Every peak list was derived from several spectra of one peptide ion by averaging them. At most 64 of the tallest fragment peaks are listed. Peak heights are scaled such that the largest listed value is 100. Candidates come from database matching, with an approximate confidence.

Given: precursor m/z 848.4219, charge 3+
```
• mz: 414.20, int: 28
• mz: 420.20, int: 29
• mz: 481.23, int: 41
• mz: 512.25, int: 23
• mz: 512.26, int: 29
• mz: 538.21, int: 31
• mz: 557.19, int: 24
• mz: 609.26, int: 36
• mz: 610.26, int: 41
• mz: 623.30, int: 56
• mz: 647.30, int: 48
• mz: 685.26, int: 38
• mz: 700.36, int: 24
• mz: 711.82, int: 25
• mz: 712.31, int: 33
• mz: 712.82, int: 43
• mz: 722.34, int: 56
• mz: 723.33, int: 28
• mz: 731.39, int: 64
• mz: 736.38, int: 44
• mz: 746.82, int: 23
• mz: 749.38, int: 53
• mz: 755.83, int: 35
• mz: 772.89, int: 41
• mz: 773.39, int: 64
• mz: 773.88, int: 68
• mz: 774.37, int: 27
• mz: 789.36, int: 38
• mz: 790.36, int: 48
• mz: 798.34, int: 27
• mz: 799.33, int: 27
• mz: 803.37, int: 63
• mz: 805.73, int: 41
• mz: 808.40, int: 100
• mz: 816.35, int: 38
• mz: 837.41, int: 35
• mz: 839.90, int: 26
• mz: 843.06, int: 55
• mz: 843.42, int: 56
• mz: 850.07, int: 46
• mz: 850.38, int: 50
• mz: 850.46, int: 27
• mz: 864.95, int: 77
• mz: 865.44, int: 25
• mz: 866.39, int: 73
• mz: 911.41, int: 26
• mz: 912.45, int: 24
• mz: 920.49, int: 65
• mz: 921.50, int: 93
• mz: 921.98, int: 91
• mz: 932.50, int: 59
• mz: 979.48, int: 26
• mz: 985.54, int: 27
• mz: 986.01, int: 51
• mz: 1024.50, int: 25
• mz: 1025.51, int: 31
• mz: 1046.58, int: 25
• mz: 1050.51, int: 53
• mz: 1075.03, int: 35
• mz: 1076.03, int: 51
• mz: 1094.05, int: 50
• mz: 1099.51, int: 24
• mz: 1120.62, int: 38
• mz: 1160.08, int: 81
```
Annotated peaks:
623.30  y5
736.38  y6 +L
920.49  y8 +AL
1120.62  y10 +SI
538.21  b5
609.26  b6 +A
722.34  b7 +L
866.39  b9 +GS
979.48  b10 +I
1050.51  b11 +A
712.31  b14 2+ +DQ(deam)E
755.83  b15 2+ +S
1025.51  b20 2+
773.88  y14-H2O 2+
774.37  y14-NH3 2+
481.23  b10-H2O 2+
746.82  b15-H2O 2+
803.37  b16-H2O 2+
712.82  b14 2+ isotope
723.33  b7 isotope
Peptide matches:
#1 HEAAEALGSIADQ(deam)ESIALLEEFAK (99%)
Formula: C111H175N27O41
Calculated mass: 2542.2439 Da
Bonds covered: 12 of 23
Order taken from the database: H1-E5, G8-S9, D12-E14, A17-L18, E21-K24

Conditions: Species of origin: Zea mays. Spectra were acquired by CID fragmentation.